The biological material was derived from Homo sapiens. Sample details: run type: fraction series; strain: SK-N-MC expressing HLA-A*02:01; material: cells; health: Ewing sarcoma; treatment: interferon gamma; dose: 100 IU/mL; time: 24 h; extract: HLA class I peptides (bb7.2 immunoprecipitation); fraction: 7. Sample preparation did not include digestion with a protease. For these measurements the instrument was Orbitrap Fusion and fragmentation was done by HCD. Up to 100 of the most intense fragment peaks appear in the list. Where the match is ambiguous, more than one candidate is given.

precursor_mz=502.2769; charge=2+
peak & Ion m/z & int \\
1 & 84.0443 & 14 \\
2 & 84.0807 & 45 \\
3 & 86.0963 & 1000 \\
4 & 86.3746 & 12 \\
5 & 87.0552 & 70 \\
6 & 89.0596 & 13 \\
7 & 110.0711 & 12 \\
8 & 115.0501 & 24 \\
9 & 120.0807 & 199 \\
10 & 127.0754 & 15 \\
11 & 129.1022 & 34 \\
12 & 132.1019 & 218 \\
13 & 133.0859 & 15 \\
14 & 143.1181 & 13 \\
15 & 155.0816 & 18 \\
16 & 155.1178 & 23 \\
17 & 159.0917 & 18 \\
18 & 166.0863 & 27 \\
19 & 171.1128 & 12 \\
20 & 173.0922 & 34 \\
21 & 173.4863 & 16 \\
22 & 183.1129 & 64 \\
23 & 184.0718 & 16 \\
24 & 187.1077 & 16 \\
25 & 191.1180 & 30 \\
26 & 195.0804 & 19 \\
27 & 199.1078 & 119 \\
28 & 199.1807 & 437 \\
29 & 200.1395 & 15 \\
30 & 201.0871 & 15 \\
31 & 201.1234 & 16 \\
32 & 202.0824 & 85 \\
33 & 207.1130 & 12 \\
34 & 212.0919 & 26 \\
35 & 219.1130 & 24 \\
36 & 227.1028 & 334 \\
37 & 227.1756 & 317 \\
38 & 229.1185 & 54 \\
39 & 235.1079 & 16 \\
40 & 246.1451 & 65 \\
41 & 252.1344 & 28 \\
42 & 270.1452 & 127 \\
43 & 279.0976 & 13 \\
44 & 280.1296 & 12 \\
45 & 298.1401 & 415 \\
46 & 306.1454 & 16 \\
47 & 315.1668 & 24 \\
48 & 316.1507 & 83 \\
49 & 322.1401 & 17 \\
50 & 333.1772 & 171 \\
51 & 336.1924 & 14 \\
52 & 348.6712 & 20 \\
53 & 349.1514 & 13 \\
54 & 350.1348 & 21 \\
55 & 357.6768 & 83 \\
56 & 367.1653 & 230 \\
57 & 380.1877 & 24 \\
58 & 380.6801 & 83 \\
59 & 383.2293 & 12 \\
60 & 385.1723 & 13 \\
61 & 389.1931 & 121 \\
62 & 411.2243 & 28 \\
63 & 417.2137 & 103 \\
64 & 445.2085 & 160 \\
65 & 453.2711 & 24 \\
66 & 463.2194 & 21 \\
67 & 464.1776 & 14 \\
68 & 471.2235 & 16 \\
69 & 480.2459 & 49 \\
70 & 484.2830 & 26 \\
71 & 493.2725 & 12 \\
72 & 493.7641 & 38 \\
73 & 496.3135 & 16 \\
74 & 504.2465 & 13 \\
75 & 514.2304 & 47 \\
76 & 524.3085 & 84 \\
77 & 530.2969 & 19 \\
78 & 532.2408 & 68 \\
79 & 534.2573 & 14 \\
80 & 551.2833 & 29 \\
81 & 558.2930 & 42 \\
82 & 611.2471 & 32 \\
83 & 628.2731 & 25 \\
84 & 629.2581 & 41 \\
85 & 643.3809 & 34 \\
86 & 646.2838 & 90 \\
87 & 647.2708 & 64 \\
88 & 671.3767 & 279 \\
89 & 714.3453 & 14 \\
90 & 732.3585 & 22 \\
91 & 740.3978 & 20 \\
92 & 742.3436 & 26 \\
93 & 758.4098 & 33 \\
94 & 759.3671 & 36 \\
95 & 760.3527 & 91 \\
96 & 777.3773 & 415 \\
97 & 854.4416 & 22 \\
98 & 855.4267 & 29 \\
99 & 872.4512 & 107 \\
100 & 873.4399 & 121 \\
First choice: ILPEAFSNL
Certainty: 99%
Could also be: n/a
PTMs: none
Molecular formula: C47H74N10O14
Error: +0.6 ppm
Intensity explained: 76%
Protein: HEAT repeat-containing protein 6 (HEATR6, Q6AI08)
Protein positions: 799-807
Taxon: Homo sapiens
Measured neutral mass: 1002.539 Da
Order not fixed by the main ion series: P3-E4
Ion assignments: 84.0443 is Imm-E-H2O; 86.0963 is Imm-L/I; 87.0552 is Imm-N; 120.0807 is Imm-F; 132.1019 is y1; 173.0922 is internal-EA-CO; 184.0718 is internal-SN-H2O; 191.1180 is internal-AF-CO; 199.1078 is internal-PE-CO; 199.1807 is a2; 201.0871 is internal-EA; 202.0824 is internal-SN; 207.1130 is internal-FS-CO; 219.1130 is internal-AF; 227.1028 is internal-PE; 227.1756 is b2; 229.1185 is y2-NH3; 235.1079 is internal-FS; 246.1451 is y2; 280.1296 is internal-PEA-H2O; 298.1401 is internal-PEA; 306.1454 is internal-AFS; 315.1668 is y3-H2O; 316.1507 is y3-NH3; 333.1772 is y3; 349.1514 is internal-FSN; 411.2243 is internal-LPEA; 445.2085 is internal-PEAF; 453.2711 is b4; 463.2194 is y4-NH3; 480.2459 is y4; 493.2725 is precursor-H2O 2+; 493.7641 is precursor-NH3 2+; 496.3135 is a5; 524.3085 is b5; 532.2408 is internal-PEAFS; 534.2573 is y5-NH3; 551.2833 is y5; 643.3809 is a6; 646.2838 is internal-PEAFSN; 671.3767 is b6; 740.3978 is b7-H2O; 758.4098 is b7; 759.3671 is y7-H2O; 760.3527 is y7-NH3; 777.3773 is y7; 854.4416 is b8-H2O; 855.4267 is b8-NH3; 872.4512 is b8; 873.4399 is y8-NH3